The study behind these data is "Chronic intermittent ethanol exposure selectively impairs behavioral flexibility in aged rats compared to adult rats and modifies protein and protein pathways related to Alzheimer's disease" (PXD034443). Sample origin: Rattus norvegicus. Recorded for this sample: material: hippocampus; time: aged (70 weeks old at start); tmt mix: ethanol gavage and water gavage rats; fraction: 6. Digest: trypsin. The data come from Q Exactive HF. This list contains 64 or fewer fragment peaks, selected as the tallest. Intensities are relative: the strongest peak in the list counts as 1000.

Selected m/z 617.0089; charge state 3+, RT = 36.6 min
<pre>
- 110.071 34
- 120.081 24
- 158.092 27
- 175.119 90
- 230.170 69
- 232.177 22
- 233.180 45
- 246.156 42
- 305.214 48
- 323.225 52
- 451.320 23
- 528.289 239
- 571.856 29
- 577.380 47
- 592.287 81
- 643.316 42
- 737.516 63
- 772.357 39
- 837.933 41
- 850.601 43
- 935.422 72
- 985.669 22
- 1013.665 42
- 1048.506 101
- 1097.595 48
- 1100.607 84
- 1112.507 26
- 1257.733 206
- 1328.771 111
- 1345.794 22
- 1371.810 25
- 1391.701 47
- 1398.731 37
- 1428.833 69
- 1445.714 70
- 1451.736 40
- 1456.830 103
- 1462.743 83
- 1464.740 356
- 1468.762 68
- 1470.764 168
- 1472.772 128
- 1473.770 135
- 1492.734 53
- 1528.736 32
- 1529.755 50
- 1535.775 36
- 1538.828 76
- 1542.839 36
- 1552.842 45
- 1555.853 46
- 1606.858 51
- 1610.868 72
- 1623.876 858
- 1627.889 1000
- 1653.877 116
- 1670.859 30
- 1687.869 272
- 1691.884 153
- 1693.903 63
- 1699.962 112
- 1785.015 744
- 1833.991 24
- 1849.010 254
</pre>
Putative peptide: [+304.2071]-K[+304.2071]LYEDAQM[+15.9949]AR (probable)
Modifications: a TMTpro tag on the N-terminus, a TMTpro tag on K1 and oxidation on M8 | Intensity explained: 24% | Backbone bonds with an ion: 9 of 9 | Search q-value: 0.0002 | Order not shown by the fragments: none
Interpreted peaks:
m/z 158.09: y1-17
m/z 175.12: y1
m/z 246.16: y2
m/z 305.21: cleaved tag
m/z 528.29: y5-64
m/z 571.86: b4^2
m/z 592.29: y5
m/z 643.32: y6-64
m/z 737.52: b1
m/z 772.36: y7-64
m/z 850.60: b2
m/z 935.42: y8-64
m/z 985.67: a3
m/z 1013.67: b3
m/z 1048.51: y9-64
m/z 1112.51: y9
m/z 1257.73: b5
m/z 1328.77: b6
m/z 1428.83: a7
m/z 1456.83: b7
m/z 1849.01: prec